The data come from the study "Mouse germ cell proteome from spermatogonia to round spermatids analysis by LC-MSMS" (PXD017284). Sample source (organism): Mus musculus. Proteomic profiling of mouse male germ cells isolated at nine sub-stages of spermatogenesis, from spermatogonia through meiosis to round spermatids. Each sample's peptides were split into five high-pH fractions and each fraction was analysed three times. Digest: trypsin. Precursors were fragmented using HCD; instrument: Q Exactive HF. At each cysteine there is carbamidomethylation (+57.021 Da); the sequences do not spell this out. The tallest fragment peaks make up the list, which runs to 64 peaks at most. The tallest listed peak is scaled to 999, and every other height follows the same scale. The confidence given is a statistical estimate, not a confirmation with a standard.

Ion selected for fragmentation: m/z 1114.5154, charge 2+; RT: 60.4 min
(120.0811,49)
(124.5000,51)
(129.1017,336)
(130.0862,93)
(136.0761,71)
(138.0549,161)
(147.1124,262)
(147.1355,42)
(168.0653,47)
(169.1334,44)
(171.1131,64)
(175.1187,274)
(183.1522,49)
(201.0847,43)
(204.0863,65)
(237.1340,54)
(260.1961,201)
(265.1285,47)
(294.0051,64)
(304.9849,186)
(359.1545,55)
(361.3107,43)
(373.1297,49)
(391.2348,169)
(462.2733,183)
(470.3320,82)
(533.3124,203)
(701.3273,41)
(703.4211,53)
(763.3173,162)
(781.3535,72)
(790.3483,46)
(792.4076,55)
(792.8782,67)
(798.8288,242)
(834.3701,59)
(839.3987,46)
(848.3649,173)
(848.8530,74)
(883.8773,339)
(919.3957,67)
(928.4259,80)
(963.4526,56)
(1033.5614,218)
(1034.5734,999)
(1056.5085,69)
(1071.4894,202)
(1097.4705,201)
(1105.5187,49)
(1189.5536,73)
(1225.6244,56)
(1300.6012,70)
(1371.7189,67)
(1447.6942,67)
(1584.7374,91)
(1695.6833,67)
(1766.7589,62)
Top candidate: ATGEADVHFDTHEDAVAAMLK - 99%
Mods: none; Theoretical neutral mass: 2227.0215 Da; Error: -2.4 ppm; Share of listed intensity explained: 48%; Bonds covered: 11 of 20; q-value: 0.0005; Species: Mus musculus; Precursor neutral mass: 2227.016 Da; Residues whose order the peaks leave open: A1-E4, A5-V7, D10-D14
Explained peaks: imm. F (120.08), y1-H2O+ (129.10), y1-NH3+ (130.09), y1+ (147.11), internal-AV (171.11), internal-EA (201.08), internal-VH (237.13), y2+ (260.20), b4+ (359.15), y3+ (391.23), y4+ (462.27), y5+ (533.31), y7+ (703.42), b14++ (763.32), b8+ (781.35), y14++ (792.88), b15++ (798.83), b16++ (848.36), b17++ (883.88), b18++ (919.40), b9+ (928.43), precursor-H2O++ (1105.52), y12+ (1300.60), y13+ (1447.69), y14+ (1584.74), b17+ (1766.76)